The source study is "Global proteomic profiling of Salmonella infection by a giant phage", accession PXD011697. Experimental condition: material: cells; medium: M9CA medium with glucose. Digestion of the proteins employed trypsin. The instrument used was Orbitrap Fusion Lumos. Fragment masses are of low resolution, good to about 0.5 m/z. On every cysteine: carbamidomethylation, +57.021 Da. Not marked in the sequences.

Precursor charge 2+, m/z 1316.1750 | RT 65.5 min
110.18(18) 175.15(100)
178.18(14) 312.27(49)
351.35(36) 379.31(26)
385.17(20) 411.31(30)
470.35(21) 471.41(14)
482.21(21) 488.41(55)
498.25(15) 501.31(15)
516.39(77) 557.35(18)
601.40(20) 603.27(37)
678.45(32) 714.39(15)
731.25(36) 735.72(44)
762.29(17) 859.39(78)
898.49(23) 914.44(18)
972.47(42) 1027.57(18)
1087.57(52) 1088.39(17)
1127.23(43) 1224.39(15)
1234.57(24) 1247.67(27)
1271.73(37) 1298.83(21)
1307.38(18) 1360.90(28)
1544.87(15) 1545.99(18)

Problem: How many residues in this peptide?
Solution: Length: 24 residues.

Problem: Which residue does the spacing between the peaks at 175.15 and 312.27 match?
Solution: The residue mass of histidine (H) is 137.06, which matches the gap of 137.12.

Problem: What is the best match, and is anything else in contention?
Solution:
  IAGHHSQQIDAILGYEYGPVAVHR: confident

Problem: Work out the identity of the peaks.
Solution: 110.18 (immonium H), 175.15 (y1+), 312.27 (y2+), 351.35 (a4+), 379.31 (b4+), 411.31 (y3+), 482.21 (y4+), 488.41 (a5+), 498.25 (b5-H2O+), 516.39 (b5+), 603.27 (b6+), 678.45 (y6+), 714.39 (b7-NH3+), 731.25 (b7+), 735.72 (y7+), 859.39 (b8+), 898.49 (y8+), 972.47 (b9+), 1027.57 (y9+), 1087.57 (b10+), 1088.39 (b10+ 13C), 1127.23 (y20++), 1224.39 (y22++), 1247.67 (y11+), 1271.73 (b12+), 1307.38 (precursor-H2O++), 1360.90 (y12+), 1544.87 (y14+)

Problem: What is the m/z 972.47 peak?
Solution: The peak at m/z 972.47 is the ion b9+, which here means the first 9 residues (IAGHHSQQI), charge 1+.

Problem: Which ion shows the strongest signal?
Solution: For m/z 175.15, the assignment is y1+: the last residue (R), charge 1+.

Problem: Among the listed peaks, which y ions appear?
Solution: y1, y2, y3, y4, y6, y7, y8, y9, y11, y12, y14, y20 and y22.